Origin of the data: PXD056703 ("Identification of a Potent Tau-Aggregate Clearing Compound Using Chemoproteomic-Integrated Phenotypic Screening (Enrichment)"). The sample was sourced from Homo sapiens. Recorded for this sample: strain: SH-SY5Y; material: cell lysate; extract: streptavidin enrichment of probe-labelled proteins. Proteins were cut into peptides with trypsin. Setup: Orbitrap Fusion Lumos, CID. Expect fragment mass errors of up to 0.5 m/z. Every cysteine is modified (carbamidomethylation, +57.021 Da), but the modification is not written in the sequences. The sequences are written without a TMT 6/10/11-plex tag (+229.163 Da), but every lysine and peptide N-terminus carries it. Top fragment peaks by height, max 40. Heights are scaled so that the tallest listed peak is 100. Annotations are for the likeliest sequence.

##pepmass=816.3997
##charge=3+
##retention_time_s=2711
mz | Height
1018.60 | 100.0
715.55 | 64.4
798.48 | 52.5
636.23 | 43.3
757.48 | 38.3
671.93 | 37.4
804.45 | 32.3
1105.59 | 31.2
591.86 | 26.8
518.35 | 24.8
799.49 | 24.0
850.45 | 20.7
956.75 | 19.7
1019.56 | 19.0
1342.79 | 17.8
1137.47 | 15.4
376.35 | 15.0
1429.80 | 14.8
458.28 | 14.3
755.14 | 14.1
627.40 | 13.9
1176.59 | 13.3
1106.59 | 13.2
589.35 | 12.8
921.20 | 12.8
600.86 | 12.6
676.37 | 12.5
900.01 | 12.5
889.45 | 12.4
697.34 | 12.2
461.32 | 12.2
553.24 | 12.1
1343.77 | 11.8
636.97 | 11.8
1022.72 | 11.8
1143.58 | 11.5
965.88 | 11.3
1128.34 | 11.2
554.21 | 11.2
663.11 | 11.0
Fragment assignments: 461.32 y5, 518.35 y6, 589.35 y7, 676.37 y8, 850.45 y10, 1018.60 y12, 1105.59 y13, 553.24 y13++, 1176.59 y14, 458.28 b2, 757.48 b5, 1143.58 b9, 600.86 b10++, 1342.79 b12, 671.93 b12++, 1429.80 b13, 715.55 b13++, 965.88 b19++, 1022.72 b21++, 1137.47 b24++, 663.11 b12-H2O++, 755.14 b14-H2O++, 921.20 b18-H2O++, 956.75 b19-H2O++, 1128.34 b24-H2O++, 1019.56 y12 13C, 1106.59 y13 13C, 1343.77 b12 13C
Call: EVSPDPSTTGAASPASSSAGGSAAR (0.99)
Modified residues: only the fixed ones; Backbone bonds with an ion: 14 of 24; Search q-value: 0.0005; Neutral mass: 2446.177 Da; Residues whose order the peaks leave open: E1-V2, S3-D5, P6-T9, P14-A15, S22-A24